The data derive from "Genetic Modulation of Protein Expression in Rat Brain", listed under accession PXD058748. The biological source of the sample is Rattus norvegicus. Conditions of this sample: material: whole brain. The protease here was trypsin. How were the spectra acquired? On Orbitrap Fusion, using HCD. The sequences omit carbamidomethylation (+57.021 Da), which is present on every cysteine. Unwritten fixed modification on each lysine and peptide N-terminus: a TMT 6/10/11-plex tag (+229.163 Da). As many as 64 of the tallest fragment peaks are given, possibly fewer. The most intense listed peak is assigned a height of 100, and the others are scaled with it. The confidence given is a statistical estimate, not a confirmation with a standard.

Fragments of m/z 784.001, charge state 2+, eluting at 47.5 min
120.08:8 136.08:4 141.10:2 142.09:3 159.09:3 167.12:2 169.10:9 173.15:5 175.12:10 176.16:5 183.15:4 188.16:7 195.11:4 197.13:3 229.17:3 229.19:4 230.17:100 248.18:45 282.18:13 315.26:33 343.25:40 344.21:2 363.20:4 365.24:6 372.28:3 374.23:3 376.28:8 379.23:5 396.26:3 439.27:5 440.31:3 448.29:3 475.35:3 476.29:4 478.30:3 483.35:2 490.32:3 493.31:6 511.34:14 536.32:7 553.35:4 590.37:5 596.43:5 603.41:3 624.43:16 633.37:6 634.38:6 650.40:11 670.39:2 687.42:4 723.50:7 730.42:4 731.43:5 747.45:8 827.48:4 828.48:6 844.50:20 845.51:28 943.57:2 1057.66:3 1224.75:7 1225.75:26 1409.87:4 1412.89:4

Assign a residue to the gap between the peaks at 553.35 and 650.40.
Here the gap is 97.05, a match for proline (P) with its residue mass of 97.05.

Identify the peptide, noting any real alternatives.
* LPALVPPPPPALR | 0.99

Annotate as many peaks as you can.
| m/z | ion |
|---|---|
| 230.17 | tag ion |
| 343.25 | b1 |
| 315.26 | a1 |
| 844.50 | y8 |
| 624.43 | b4 |
| 511.34 | b3 |
| 282.18 | PAL internal |
| 650.40 | y6 |
| 175.12 | y1 |
| 747.45 | y7 |
| 723.50 | b5 |
| 536.32 | y5-NH3 |
| 1224.75 | y12 |
| 633.37 | y6-NH3 |
| 596.43 | a4 |
| 439.27 | y4-NH3 |
| 379.23 | PPAL internal |
| 476.29 | PPPAL internal |
| 827.48 | y8-NH3 |
| 730.42 | y7-NH3 |
| 553.35 | y5 |
| 363.20 | PPPA internal |
| 440.31 | b2 |
| 478.30 | PALVP internal |
| 374.23 | y7^2 |
| 483.35 | a3 |
| 943.57 | y9 |

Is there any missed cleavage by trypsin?
None.

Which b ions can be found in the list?
b1, b2, b3, b4 and b5.